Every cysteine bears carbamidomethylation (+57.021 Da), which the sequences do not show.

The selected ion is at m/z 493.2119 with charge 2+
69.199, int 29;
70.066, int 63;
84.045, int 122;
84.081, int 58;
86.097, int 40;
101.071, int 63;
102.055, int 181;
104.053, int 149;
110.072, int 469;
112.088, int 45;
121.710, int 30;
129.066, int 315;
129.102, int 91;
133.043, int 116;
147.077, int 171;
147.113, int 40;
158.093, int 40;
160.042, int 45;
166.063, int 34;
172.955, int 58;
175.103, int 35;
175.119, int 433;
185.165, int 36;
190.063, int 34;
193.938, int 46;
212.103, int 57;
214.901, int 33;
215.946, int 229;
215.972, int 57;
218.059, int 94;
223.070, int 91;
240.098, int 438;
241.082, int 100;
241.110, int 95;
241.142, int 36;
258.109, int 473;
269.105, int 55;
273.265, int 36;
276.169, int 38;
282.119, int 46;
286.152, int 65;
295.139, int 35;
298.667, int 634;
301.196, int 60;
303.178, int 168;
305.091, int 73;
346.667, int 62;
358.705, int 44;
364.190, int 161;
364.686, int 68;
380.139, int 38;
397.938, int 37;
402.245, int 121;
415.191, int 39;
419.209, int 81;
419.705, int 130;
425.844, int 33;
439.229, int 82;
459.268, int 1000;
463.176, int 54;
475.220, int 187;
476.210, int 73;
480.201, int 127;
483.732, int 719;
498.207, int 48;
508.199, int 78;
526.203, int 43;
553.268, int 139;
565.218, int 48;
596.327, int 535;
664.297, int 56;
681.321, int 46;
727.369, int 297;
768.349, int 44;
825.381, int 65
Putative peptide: CGSQNYTR
Chance of being right: 0.90
Could also be: none
PTMs: only the fixed ones
Formula: C38H60N14O15S
Theoretical neutral mass: 984.4083 Da
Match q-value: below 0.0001
From protein: Interferon induced protein with tetratricopeptide repeats 1B like 2 (Ifit1bl2, Q3U687)
Assignments:
84.045	Imm-Q-17
101.071	Imm-Q
112.088	Imm-R-17
133.043	a1
158.093	y1-17
175.119	y1
190.063	a2
218.059	b2
276.169	y2
305.091	b3
439.229	y3
553.268	y4
664.297	y5-17
681.321	y5
768.349	y6
825.381	y7

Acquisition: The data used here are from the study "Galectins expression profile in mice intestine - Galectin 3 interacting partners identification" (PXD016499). The sample was obtained from Mus musculus. Sample conditions: strain: C57BL/6; material: jejunum enterocytes. Digestion: trypsin. Fragmentation method: HCD.